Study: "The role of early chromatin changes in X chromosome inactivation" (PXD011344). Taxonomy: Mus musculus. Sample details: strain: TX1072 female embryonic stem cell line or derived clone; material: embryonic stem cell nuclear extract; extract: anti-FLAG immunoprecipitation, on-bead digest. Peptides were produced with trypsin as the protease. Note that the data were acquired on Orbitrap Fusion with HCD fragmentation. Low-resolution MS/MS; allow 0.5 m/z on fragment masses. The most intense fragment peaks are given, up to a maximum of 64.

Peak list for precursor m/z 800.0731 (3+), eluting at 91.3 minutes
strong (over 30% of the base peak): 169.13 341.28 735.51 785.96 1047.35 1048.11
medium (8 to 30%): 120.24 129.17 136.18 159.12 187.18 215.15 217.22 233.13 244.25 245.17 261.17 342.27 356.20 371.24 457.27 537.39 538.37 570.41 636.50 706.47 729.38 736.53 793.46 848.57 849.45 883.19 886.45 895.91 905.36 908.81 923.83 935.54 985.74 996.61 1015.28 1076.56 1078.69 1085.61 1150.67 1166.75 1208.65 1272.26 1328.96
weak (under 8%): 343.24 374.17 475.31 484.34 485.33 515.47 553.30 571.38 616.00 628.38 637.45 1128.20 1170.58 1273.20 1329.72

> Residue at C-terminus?
The residue is lysine (K).

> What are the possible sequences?
TIQNLYDLDEDDDIVVPVPPK, almost certain, 99%

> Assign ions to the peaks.
m/z 341.28: y3
m/z 735.51: y7
m/z 537.39: y5
m/z 636.50: y6
m/z 848.57: y8 or b7
m/z 244.25: y2
m/z 570.41: b5
m/z 136.18: imm Y
m/z 129.17: y1-H2O
m/z 736.53: y7 isotope
m/z 457.27: b4
m/z 187.18: a2
m/z 538.37: y5 isotope
m/z 215.15: b2
m/z 1078.69: y10
m/z 1076.56: b9
m/z 637.45: y6 isotope
m/z 571.38: b5 isotope
m/z 553.30: b5-NH3

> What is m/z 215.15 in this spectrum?
m/z 215.15, ion b2, the first 2 residues (TI), charge 1+.

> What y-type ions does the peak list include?
y2, y3, y5, y6, y7 and y10.

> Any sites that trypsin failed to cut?
No missed cleavages.

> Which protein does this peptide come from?
Polymerase delta-interacting protein 3 (Poldip3, Q3UDD3), residues 148 to 168.